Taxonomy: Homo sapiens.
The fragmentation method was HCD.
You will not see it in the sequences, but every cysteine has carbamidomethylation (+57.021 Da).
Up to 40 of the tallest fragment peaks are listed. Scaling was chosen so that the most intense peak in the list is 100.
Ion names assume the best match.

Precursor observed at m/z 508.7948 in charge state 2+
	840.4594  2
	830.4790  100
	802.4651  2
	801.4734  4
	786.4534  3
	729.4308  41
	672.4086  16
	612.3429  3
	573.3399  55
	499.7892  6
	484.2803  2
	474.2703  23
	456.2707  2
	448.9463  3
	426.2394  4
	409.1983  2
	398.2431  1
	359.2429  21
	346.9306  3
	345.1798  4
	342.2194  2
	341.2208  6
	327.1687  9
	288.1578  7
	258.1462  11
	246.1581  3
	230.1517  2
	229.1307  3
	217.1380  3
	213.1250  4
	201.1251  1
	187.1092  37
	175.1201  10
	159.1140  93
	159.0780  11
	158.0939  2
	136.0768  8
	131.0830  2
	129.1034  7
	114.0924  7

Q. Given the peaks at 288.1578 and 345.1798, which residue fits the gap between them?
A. Observed difference: 57.0220. Matching residue: glycine (G). Residue mass: 57.0215.

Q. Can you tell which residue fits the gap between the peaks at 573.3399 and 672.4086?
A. Gap of 99.0687 observed, consistent with residue mass 99.0684 for valine (V).

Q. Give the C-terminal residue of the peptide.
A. Arginine [R].

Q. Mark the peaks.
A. 131.08 int TG-CO; 158.09 y_1-NH3; 159.08 int TG; 159.11 a_2; 175.12 y_1; 187.11 b_2; 201.13 int VT; 229.13 y_2-NH3; 246.16 y_2; 258.15 int VTG; 288.16 b_3; 327.17 b_4-H2O; 342.22 y_3-NH3; 345.18 b_4; 359.24 y_3; 426.24 b_5-H2O; 456.27 y_9-H2O(2+); 474.27 y_4; 499.79 p-H2O(2+); 573.34 y_5; 672.41 y_6; 729.43 y_7; 830.48 y_8

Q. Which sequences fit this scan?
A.
- SVTGVVN[Deamidated]IAR [99%]

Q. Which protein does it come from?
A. Protocadherin Fat 1 (FAT1, Q14517), residues 872 to 881.

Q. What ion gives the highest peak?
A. m/z 830.4790 is due to y_8, that is, the last 8 residues (TGVVNIAR), charge 1+.